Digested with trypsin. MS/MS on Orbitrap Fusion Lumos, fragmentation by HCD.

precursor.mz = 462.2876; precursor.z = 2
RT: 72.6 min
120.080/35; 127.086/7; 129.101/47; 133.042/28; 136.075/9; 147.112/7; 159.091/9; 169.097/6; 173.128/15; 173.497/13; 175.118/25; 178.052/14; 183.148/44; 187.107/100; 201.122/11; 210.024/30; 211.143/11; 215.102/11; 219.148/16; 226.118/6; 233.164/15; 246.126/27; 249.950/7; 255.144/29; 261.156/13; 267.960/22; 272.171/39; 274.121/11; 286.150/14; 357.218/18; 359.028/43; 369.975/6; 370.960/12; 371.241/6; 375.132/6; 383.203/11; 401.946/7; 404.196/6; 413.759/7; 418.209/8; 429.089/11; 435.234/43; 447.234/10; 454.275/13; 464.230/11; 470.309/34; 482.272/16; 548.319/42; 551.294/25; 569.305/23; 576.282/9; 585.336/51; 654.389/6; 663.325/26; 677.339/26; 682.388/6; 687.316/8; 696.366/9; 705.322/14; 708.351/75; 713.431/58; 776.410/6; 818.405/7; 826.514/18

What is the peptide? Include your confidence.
{"PLKDVVPR": 0.99}

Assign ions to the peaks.
- y1, 175.118
- y2, 272.171
- y3, 371.241
- y4, 470.309
- y5, 585.336
- y6, 713.431
- y6 2+, 357.218
- y7, 826.514
- y7 2+, 413.759
- b2, 211.143
- y2-NH3, 255.144
- a2, 183.148

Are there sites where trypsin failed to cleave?
The chain stayed uncut after K3, which makes 1.

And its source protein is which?
Tyrosine-protein kinase CSK (Csk, P41241), residues 391 to 398.